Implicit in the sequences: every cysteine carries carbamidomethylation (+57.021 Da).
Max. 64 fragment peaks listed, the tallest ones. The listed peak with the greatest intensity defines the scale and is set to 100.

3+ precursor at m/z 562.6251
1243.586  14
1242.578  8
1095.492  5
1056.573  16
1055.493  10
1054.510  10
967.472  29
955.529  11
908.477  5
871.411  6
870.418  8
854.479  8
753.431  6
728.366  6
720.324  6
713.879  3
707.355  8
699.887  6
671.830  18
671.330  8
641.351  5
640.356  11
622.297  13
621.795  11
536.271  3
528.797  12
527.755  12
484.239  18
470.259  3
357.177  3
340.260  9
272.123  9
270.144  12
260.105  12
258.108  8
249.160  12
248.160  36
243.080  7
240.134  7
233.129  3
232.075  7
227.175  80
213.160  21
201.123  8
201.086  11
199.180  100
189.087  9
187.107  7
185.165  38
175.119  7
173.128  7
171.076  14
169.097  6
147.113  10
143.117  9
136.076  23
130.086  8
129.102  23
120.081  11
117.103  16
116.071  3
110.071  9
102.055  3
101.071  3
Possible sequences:
- VCAEAVTTTLHQVTR (90%)
PTMs: only the fixed ones; Formula: C70H120N22O24S; Mass error: -1.9 ppm; Residues whose order the peaks leave open: V1-C2, A3-V6, H11-T14
Matched peaks:
1243.586  14 <none>
1242.578  8 <none>
1095.492  5 <none>
1056.573  16 <y9>
1055.493  10 <none>
1054.510  10 <none>
967.472  29 <none>
955.529  11 <y8>
908.477  5 <none>
871.411  6 <none>
870.418  8 <none>
854.479  8 <y7>
753.431  6 <y6>
728.366  6 <none>
720.324  6 <none>
713.879  3 <y13++>
707.355  8 <none>
699.887  6 <none>
671.830  18 <none>
671.330  8 <none>
641.351  5 <none>
640.356  11 <y5>
622.297  13 <none>
621.795  11 <none>
536.271  3 <none>
528.797  12 <y9++>
527.755  12 <none>
484.239  18 <none>
470.259  3 <none>
357.177  3 <none>
340.260  9 <none>
272.123  9 <none>
270.144  12 <none>
260.105  12 <b2>
258.108  8 <none>
249.160  12 <none>
248.160  36 <none>
243.080  7 <none>
240.134  7 <none>
233.129  3 <none>
232.075  7 <none>
227.175  80 <none>
213.160  21 <none>
201.123  8 <none>
201.086  11 <none>
199.180  100 <none>
189.087  9 <none>
187.107  7 <none>
185.165  38 <none>
175.119  7 <y1>
173.128  7 <none>
171.076  14 <none>
169.097  6 <none>
147.113  10 <none>
143.117  9 <none>
136.076  23 <none>
130.086  8 <none>
129.102  23 <none>
120.081  11 <none>
117.103  16 <none>
116.071  3 <none>
110.071  9 <H immonium>
102.055  3 <E immonium>
101.071  3 <Q immonium>

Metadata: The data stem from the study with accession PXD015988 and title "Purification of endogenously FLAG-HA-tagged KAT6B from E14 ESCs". Taxon: Mus musculus. Experimental condition: strain: E14 embryonic stem cells; material: nuclear extract; genotype: endogenous N-terminal FLAG-HA-tagged Kat6b; treatment: FLAG affinity purification, bait KAT6B; extract: anti-FLAG pull-down eluate, in-gel trypsin digest. Proteolysis: trypsin. Fragment spectra were generated by HCD and measured on Orbitrap Fusion Lumos.